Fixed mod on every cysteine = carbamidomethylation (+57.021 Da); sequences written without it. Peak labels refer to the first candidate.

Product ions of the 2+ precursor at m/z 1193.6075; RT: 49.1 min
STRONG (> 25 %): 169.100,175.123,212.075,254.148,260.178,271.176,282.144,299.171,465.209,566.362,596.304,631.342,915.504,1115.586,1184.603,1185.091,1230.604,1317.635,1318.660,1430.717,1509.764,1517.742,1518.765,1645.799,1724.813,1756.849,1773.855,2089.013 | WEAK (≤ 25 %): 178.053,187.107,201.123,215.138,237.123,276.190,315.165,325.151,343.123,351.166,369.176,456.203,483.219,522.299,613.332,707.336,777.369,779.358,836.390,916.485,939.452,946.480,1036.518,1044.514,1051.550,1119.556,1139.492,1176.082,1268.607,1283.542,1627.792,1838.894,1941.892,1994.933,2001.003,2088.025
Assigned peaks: none
Ranked matches: no confident match
Observed mass: 2385.200 Da

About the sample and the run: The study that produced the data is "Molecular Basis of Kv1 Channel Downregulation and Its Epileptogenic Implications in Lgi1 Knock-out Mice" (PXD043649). Sample: Mus musculus. Conditions of this sample: extract: anti-Kv1.2 immunoprecipitate (CHAPS-solubilised). Cleaved with trypsin. MS instrument: Q Exactive.